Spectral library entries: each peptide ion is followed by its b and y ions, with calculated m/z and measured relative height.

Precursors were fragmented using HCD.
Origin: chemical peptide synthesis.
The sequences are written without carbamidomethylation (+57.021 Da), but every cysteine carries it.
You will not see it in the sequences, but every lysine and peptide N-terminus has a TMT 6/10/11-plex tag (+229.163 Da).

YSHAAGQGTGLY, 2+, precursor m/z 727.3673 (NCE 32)
[1159.569,7] <b10>
[1102.548,3] <b9>
[1001.500,8] <b8>
[944.479,23] <b7>
[816.420,32] <b6>
[759.399,50] <b5>
[695.336,1] <y7>
[688.362,61] <b4>
[638.314,2] <y6>
[636.830,12] <b11++>
[617.324,56] <b3>
[580.288,100] <b10++>
[551.778,26] <b9++>
[510.256,2] <y5>
[501.254,66] <b8++>
[480.266,19] <b2>
[472.743,71] <b7++>
[453.234,1] <y4>
[408.714,35] <b6++>
[393.234,8] <b1>
[295.165,20] <y2>
[182.081,12] <y1>

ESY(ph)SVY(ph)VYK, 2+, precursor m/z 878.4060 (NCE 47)
[1118.405,6] <b6>
[881.437,4] <y4>
[875.375,27] <b5>
[776.307,37] <b4>
[689.274,20] <b3>
[638.407,18] <y3>
[539.339,49] <y2>
[446.245,61] <b2>
[376.276,69] <y1>
[359.213,100] <b1>

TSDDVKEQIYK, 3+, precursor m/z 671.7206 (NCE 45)
[909.524,12] <y5>
[780.482,12] <y4>
[747.372,24] <b5>
[683.429,10] <y7++>
[681.369,23] <b8++>
[652.423,21] <y3>
[648.304,100] <b4>
[633.895,6] <y6++>
[617.340,17] <b7++>
[552.819,10] <b6++>
[539.339,61] <y2>
[533.277,45] <b3>
[418.250,10] <b2>
[376.276,54] <y1>
[331.218,20] <b1>

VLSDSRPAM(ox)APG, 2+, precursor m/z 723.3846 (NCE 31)
[1117.531,14] <y11>
[1004.447,7] <y10>
[917.415,2] <y9>
[887.515,7] <b6>
[802.388,49] <y8>
[731.414,3] <b5>
[685.869,10] <b11++>
[644.382,100] <b4>
[637.342,19] <b10++>
[601.824,10] <b9++>
[559.254,5] <y6>
[529.355,5] <b3>
[444.261,11] <b6++>
[442.323,15] <b2>
[329.239,34] <b1>
[244.129,6] <y3>
[173.092,28] <y2>

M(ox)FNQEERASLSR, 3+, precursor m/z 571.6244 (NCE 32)
[895.418,12] <b5>
[769.877,16] <b11++>
[766.376,4] <b4>
[726.361,11] <b10++>
[669.819,6] <b9++>
[668.834,17] <y11++>
[638.317,11] <b3>
[626.303,2] <b8++>
[595.300,4] <y10++>
[590.785,4] <b7++>
[538.278,4] <y9++>
[533.304,21] <y5>
[524.274,5] <b2>
[462.267,11] <y4>
[409.728,100] <y7++>
[377.206,7] <b1>
[375.235,4] <y3>
[345.206,23] <y6++>
[262.151,4] <y2>
[175.119,27] <y1>

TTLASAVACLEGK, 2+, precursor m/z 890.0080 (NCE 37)
[1448.798,12] <y12>
[1403.740,3] <b12>
[1347.750,21] <y11>
[1346.719,13] <b11>
[1234.666,30] <y10>
[1217.676,9] <b10>
[1163.629,38] <y9>
[1104.592,18] <b9>
[1076.597,29] <y8>
[1005.560,33] <y7>
[944.561,34] <b8>
[906.492,67] <y6>
[873.524,57] <b7>
[835.455,42] <y5>
[774.456,69] <b6>
[703.419,57] <b5>
[675.424,34] <y4>
[616.387,70] <b4>
[582.318,1] <y9++>
[562.340,43] <y3>
[545.350,70] <b3>
[433.297,100] <y2>
[432.266,66] <b2>
[376.276,37] <y1>
[331.218,48] <b1>